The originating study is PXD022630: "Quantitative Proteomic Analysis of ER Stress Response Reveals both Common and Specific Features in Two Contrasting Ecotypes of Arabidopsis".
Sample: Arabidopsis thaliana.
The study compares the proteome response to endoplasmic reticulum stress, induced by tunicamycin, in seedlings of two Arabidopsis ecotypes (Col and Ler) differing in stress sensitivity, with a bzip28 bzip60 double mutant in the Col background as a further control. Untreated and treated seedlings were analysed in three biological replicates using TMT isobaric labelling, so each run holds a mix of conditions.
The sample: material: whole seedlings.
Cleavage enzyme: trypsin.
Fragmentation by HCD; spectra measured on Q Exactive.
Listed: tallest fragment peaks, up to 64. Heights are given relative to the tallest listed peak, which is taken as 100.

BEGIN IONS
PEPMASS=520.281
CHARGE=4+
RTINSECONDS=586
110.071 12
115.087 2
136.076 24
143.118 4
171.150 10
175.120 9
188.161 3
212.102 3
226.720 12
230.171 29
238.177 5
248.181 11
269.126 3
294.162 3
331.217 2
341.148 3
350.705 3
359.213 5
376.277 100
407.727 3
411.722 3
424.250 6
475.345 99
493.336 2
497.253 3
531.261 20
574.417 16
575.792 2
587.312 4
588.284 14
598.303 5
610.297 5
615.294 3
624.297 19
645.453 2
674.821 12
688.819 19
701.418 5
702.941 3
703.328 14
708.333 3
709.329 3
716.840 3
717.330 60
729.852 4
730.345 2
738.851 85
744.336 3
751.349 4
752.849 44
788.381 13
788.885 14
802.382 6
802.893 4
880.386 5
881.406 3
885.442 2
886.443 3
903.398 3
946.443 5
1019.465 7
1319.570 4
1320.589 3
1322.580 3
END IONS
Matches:
#1 (+229.16)-EGDGYERPNEGAVVK(+229.16) [99%]
Mods: a TMT 6/10/11-plex tag on the N-terminus and a TMT 6/10/11-plex tag on K15
Theoretical neutral mass: 2077.0846 Da
Intensity explained: 64%
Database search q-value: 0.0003
Ions assigned: 376.277 y1, 475.345 y2, 717.330 b11 2+, 752.849 b12 2+, 230.171 whole tag, 136.076 imm(Y), 531.261 b3, 624.297 b9 2+, 688.819 b10 2+, 574.417 y3, 588.284 b4, 1019.465 b7-NH3, 802.382 b13 2+, 238.177 y2 2+, 880.386 b6, 359.213 b1, 751.349 b5, 802.893 b13 2+ 13C, 341.148 internal PNE, 497.253 internal ERPN, 212.102 internal PN, 615.294 b9-H2O 2+, 744.336 b12-NH3 2+, 708.333 b11-H2O 2+, 645.453 y4, 331.217 a1